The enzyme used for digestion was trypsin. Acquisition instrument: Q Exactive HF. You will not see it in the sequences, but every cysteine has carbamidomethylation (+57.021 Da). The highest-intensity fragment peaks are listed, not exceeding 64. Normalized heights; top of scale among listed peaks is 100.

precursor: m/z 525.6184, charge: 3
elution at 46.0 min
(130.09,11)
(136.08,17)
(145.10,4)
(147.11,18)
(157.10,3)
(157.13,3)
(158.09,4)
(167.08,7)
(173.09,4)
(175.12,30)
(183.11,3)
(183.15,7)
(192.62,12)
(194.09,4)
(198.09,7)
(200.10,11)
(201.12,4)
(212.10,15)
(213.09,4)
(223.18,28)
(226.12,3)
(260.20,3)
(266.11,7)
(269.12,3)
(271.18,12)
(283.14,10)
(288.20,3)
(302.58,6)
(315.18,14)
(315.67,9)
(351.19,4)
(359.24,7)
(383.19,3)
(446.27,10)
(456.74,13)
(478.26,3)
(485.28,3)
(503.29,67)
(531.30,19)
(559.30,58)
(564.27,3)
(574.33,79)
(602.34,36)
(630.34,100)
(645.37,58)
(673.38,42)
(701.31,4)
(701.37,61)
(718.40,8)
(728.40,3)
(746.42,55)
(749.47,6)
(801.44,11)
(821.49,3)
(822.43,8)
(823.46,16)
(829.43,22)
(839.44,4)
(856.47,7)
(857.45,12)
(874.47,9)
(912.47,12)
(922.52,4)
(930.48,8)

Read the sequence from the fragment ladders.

Precursor m/z = 525.6184, charge = 3+, neutral mass = 1573.833 Da.

y ladder (C-terminus first), start = water + proton (19.018):
y1 175.12: +156.10 = R
y2 288.20: +113.08 = L/I
y3 359.24: +71.04 = A
y4 446.27: +87.03 = S
y5 503.29: +57.02 = G
y6 574.33: +71.04 = A
y7 645.37: +71.04 = A
y8 746.42: +101.05 = T
y9 874.47: +128.05 = Q
From: last y ion; to: whole peptide (MH+); difference: 700.37 = a gap, not read here

In the b series, reading runs from the N-terminus and begins at a proton (1.007):
b(n) 315.18: +314.17 = a mass that would fit K + W
b(n) 559.30: +244.12 = a mass that would fit F + P, or L/I + M
b(n) 630.34: +71.04 = A
b(n) 701.37: +71.03 = A
b(n) 829.43: +128.06 = Q
b(n) 930.48: +101.05 = T

From these steps alone: <314.17><244.12>AAQTAAGSALR. Leu and Ile weigh the same, so both are written L.

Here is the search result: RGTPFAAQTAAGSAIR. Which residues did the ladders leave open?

314.17 = RGT (calculated 314.170)
244.12 = PF (calculated 244.121)
Total: 1573.832 Da calculated, 1573.833 Da from the precursor.

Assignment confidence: secure, 99%
Fragment assignments: 630.34 b6; 574.33 y6; 503.29 y5; 701.37 b7; 559.30 b5; 645.37 y7; 746.42 y8; 673.38 a7; 602.34 a6; 175.12 y1; 829.43 b8; 531.30 a5; 315.18 b3; 456.74 b9-H2O²⁺; 912.47 b9-H2O; 271.18 y2-NH3; 857.45 y9-NH3; 801.44 a8; 200.10 internal-AQ; 446.27 y4; 874.47 y9; 315.67 b6²⁺; 930.48 b9; 359.24 y3; 856.47 y9-H2O; 351.19 b7²⁺; 158.09 b3²⁺; 145.10 internal-TA-CO; 173.09 internal-TA; 288.20 y2; 485.28 y5-H2O; 728.40 y8-H2O